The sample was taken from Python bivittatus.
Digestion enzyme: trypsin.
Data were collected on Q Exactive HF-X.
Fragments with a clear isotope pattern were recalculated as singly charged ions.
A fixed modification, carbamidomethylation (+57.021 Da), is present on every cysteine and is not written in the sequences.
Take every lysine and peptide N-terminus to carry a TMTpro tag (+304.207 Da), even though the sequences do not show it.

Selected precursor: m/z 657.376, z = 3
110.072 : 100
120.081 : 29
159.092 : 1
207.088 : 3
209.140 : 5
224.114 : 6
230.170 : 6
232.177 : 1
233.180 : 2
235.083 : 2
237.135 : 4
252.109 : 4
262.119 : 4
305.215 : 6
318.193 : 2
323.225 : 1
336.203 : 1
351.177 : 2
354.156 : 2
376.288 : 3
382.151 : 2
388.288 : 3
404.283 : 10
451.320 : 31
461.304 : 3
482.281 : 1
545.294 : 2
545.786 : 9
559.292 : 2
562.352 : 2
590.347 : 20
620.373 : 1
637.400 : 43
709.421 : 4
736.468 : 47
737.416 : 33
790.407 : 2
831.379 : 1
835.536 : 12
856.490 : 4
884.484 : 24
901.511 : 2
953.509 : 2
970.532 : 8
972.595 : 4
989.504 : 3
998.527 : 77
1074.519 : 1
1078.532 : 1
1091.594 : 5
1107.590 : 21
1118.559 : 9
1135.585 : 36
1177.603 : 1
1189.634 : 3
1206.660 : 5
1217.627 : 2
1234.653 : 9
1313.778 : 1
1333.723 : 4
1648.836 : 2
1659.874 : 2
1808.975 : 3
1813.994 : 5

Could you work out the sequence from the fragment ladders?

The 3+ precursor at m/z 657.376 corresponds to a neutral mass of 1969.106 Da.

y series, C-terminal residue first, counted from water plus a proton (19.018):
y1 451.320: +432.302 = K(+304.21)
y2 637.400: +186.080 = W
y3 736.468: +99.068 = V
y4 835.536: +99.068 = V
y5 972.595: +137.059 = H
Subtract the last y ion from the whole peptide (MH+): 997.52 = a stretch of undetermined residues

Start at 1.007 (a proton) and follow the b series from the N-terminus:
b1 404.283: +403.276 = V with the terminal +304.21
b2 461.304: +57.021 = G
b3 590.347: +129.043 = E
b4 737.416: +147.069 = F
b5 884.484: +147.068 = F
b6 998.527: +114.043 = N
b7 1135.585: +137.058 = H
b8 1234.653: +99.068 = V
b9 1333.723: +99.070 = V
MH+ - H2O - last b ion: 618.38 = a mass that would fit K(+304.21) + W

Peptide: VGEFFNHVVWK | calculated mass: 1969.107 Da.

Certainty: secure, 99%
Assignments: 451.320 (y1), 637.400 (y2), 736.468 (y3), 835.536 (y4), 972.595 (y5), 404.283 (b1), 461.304 (b2), 590.347 (b3), 737.416 (b4), 884.484 (b5), 998.527 (b6), 1135.585 (b7), 1234.653 (b8), 1333.723 (b9), 620.373 (y2-NH3), 1118.559 (b7-NH3), 559.292 (b7-H2O^2), 1217.627 (b8-NH3), 376.288 (a1), 562.352 (a3), 709.421 (a4), 856.490 (a5), 970.532 (a6), 1107.590 (a7), 1206.660 (a8), 209.140 (int(HV-CO)), 224.114 (int(NH-CO)), 237.135 (int(HV)), 252.109 (int(NH)), 262.119 (int(FN)), 336.203 (int(HVV)), 351.177 (int(NHV)), 110.072 (Imm-H), 120.081 (Imm-F), 159.092 (Imm-W), 305.215 (tag ion)